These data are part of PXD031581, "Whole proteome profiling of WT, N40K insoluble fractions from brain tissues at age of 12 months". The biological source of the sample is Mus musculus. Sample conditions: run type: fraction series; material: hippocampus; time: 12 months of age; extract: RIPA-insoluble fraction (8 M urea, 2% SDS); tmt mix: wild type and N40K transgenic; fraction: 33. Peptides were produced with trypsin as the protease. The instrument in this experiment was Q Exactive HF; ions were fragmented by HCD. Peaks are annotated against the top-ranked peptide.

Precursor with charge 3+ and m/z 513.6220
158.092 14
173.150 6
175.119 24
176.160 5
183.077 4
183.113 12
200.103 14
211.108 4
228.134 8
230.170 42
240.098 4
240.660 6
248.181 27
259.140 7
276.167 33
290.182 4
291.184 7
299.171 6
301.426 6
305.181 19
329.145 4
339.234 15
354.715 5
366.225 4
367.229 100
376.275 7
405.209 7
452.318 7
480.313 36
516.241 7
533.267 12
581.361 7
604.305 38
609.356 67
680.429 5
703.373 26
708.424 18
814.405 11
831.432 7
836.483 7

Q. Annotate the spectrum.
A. y1-NH3 = 158.09, y1 = 175.12, int(AQ) = 200.10, int(VQ) = 228.13, intact tag = 230.17, b2²⁺ = 240.66, y2-NH3 = 259.14, y2 = 276.17, int(QVA) = 299.17, b3²⁺ = 305.18, int(AQE) = 329.15, a1 = 339.23, b4²⁺ = 354.72, b1 = 367.23, y3 = 405.21, a2 = 452.32, b2 = 480.31, y4-NH3 = 516.24, y4 = 533.27, a3 = 581.36, y5 = 604.31, b3 = 609.36, a4 = 680.43, y6 = 703.37, b4 = 708.42, y7-NH3 = 814.41, y7 = 831.43, b5 = 836.48

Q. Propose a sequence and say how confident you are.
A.
* [TMT6plex]-HIEVQVAQETR (99%)

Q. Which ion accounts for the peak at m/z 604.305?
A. That peak, m/z 604.305, is y5: the last 5 residues (AQETR), charge 1+.

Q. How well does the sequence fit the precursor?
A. From the calculated m/z, 513.6211, an error of +1.7 ppm follows.

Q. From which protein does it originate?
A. C-Jun-amino-terminal kinase-interacting protein 4 (Spag9, Q58A65), residues 316 to 326.